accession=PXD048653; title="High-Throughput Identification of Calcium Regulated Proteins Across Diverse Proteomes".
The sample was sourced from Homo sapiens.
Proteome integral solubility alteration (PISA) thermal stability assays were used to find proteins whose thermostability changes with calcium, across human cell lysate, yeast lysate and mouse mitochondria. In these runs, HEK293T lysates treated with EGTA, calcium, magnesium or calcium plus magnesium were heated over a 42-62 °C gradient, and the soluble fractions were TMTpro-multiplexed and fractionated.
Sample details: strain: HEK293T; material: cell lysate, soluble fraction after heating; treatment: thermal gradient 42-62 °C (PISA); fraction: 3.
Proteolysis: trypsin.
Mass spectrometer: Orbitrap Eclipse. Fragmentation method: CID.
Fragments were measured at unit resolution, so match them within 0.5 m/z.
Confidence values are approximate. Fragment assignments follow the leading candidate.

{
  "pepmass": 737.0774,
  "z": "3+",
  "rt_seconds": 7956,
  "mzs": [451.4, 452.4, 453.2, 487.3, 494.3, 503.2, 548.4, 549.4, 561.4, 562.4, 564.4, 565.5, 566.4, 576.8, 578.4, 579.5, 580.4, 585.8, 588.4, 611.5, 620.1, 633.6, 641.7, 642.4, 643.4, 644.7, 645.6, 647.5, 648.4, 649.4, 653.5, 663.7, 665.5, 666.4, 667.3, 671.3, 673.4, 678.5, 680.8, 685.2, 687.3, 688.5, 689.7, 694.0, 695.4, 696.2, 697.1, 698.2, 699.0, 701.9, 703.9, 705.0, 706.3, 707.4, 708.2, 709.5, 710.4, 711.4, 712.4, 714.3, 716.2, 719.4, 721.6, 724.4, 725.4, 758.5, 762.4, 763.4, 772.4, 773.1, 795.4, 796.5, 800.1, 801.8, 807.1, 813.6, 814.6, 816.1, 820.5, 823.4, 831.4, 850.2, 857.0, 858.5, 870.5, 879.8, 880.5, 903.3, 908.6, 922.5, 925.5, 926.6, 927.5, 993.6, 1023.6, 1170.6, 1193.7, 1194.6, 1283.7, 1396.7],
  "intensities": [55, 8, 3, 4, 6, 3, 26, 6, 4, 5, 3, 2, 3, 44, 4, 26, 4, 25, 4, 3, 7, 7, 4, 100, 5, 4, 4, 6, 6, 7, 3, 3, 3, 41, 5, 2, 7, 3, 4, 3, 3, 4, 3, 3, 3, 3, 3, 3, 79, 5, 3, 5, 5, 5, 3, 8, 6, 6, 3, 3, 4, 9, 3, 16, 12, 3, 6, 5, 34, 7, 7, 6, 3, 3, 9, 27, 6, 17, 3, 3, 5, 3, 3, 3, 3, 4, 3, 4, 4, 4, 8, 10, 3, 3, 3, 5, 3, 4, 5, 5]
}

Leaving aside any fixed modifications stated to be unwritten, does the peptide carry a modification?
Yes, the peptide bears a TMTpro tag on the N-terminus, carbamidomethylation on C2 and a TMTpro tag on K14.

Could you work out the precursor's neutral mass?
2208.210 Da = 3 × (m/z − 1.00728).

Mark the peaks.
451.4 is y1; 452.4 is y1 isotope; 548.4 is b2-H2O; 549.4 is b2-H2O isotope; 576.8 is b8-H2O++; 579.5 is y2; 580.4 is y2 isotope; 585.8 is b8++; 642.4 is b9++; 648.4 is y3-H2O; 666.4 is y3; 667.3 is y3 isotope; 699.0 is b10++; 724.4 is b4; 772.4 is b11++; 807.1 is b12-H2O++; 813.6 is y4; 814.6 is y4 isotope; 816.1 is b12++; 908.6 is y5-H2O; 922.5 is b6; 926.6 is y5; 927.5 is y5 isotope; 1023.6 is b7; 1170.6 is b8; 1283.7 is b9; 1396.7 is b10

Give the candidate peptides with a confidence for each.
(tmtpro)-TC(cam)SAPTTFLLFSQK(tmtpro) [0.99]

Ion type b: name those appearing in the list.
b4, b6, b7, b8, b9, b10, b11 and b12.

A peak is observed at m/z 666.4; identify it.
The signal at m/z 666.4 is annotated y3: the last 3 residues (SQK), charge 1+.

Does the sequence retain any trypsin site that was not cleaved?
None.

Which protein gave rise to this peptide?
Low-density lipoprotein receptor-related protein 6 (LRP6, O75581), residues 928 to 941.